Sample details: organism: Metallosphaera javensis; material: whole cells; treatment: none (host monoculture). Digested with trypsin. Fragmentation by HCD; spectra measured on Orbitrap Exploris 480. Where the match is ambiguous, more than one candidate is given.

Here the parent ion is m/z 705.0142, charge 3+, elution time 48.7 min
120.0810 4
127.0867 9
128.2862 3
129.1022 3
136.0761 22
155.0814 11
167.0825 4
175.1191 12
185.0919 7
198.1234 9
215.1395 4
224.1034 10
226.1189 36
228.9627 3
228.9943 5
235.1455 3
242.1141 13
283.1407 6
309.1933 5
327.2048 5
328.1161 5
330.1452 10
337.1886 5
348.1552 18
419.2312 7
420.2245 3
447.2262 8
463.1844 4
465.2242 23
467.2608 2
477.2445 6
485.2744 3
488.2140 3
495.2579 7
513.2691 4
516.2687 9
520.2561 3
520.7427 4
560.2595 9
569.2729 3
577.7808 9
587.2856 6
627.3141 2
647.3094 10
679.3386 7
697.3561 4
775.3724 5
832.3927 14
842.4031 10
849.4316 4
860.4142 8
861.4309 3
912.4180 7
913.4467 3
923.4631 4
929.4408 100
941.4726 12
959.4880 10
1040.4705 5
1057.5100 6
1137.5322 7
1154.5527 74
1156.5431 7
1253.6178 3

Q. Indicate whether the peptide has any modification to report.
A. No modifications to list.

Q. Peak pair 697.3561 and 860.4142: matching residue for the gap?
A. The gap is 163.0581, which matches tyrosine (Y), residue mass 163.0633.

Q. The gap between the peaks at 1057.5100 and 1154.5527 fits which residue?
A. That is a gap of 97.0427, so it matches proline (P) (residue mass 97.0528).

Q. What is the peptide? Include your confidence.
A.
1) GPSLGTPSYVPQPGQMGFHR [almost certain, 99%]

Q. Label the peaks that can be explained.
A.
- 175.1191: y1
- 516.2687: y4
- 647.3094: y5
- 775.3724: y6
- 832.3927: y7
- 929.4408: y8
- 465.2242: y8²⁺
- 1057.5100: y9
- 1154.5527: y10
- 577.7808: y10²⁺
- 1253.6178: y11
- 627.3141: y11²⁺
- 155.0814: b2
- 242.1141: b3
- 513.2691: b6
- 697.3561: b8
- 860.4142: b9
- 959.4880: b10
- 912.4180: y8-NH3
- 1040.4705: y9-NH3
- 520.7427: y9-NH3²⁺
- 1137.5322: y10-NH3
- 569.2729: y10-NH3²⁺
- 224.1034: b3-H2O
- 337.1886: b4-H2O
- 495.2579: b6-H2O
- 679.3386: b8-H2O
- 842.4031: b9-H2O
- 941.4726: b10-H2O
- 127.0867: a2
- 485.2744: a6
- 167.0825: internal PS-H2O
- 185.0919: internal PS
- 198.1234: internal PQ-CO
- 226.1189: internal PQ
- 283.1407: internal QPG
- 330.1452: internal PSY-H2O
- 348.1552: internal PSY
- 447.2262: internal PSYV
- 120.0810: imm. F
- 136.0761: imm. Y

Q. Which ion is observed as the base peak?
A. The ion y8 accounts for m/z 929.4408: the last 8 residues (PGQMGFHR), charge 1+.

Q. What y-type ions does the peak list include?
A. y1, y4, y5, y6, y7, y8, y9, y10 and y11.

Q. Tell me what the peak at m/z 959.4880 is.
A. The ion at m/z 959.4880 is b10, corresponding to the first 10 residues (GPSLGTPSYV), charge 1+.